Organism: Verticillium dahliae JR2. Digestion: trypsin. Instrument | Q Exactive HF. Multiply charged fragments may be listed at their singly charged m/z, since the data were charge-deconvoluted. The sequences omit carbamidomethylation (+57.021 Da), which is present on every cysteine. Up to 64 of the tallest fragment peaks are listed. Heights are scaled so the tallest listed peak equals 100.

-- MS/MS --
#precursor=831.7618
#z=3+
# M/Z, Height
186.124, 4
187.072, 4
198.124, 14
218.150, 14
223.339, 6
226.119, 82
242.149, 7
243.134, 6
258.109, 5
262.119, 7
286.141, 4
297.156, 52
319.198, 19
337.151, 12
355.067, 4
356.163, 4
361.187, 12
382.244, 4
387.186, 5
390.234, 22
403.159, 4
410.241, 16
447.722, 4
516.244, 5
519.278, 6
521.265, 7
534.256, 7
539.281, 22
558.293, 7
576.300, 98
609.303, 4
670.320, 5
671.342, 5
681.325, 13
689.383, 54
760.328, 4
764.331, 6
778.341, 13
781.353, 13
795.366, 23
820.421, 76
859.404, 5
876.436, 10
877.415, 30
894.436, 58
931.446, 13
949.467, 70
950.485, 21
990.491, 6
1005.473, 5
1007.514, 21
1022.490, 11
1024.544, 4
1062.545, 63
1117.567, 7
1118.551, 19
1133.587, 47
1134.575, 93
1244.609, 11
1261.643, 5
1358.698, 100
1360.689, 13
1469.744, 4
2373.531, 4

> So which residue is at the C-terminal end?
Lysine (K)

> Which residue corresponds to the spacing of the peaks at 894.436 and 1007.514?
The residue matching the gap of 113.078 is leucine or isoleucine (L/I), residue mass 113.084.

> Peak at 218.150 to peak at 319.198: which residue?
The gap amounts to 101.048; the matching residue is threonine (T) at residue mass 101.048.

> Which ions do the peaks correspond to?
218.150 = y2 | 319.198 = y3 | 390.234 = y4 | 519.278 = y5 | 576.300 = y6 | 689.383 = y7 | 820.421 = y8 | 949.467 = y9 | 1062.545 = y10 | 1133.587 = y11 | 1261.643 = y12 | 1358.698 = y13 | 286.141 = b3 | 387.186 = b4 | 534.256 = b5 | 681.325 = b6 | 795.366 = b7 | 894.436 = b8 | 1007.514 = b9 | 1360.689 = b12 | 558.293 = y6-H2O | 1244.609 = y12-NH3 | 671.342 = y13-NH3++ | 516.244 = b5-H2O | 778.341 = b7-NH3 | 877.415 = b8-NH3 | 990.491 = b9-NH3 | 1117.567 = b10-H2O | 1118.551 = b10-NH3 | 187.072 = internal-GE | 198.124 = internal-QP-CO | 226.119 = internal-QP | 242.149 = internal-LQ | 243.134 = internal-LE | 258.109 = internal-GEA | 262.119 = internal-FN | 297.156 = internal-PQA | 361.187 = internal-FNV | 410.241 = internal-PQAL | 539.281 = internal-PQALE | 670.320 = internal-PQALEM

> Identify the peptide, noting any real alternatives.
IGDTFFNVLQPQALEMLGEATAK
Assignment confidence: 0.99

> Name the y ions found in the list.
y2, y3, y4, y5, y6, y7, y8, y9, y10, y11, y12 and y13.

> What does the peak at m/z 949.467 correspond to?
The peak at m/z 949.467 is assigned to y9, which represents the last 9 residues (EMLGEATAK), charge 1+.

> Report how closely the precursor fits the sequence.
Calculation gives m/z 831.7613, hence an error of +0.6 ppm.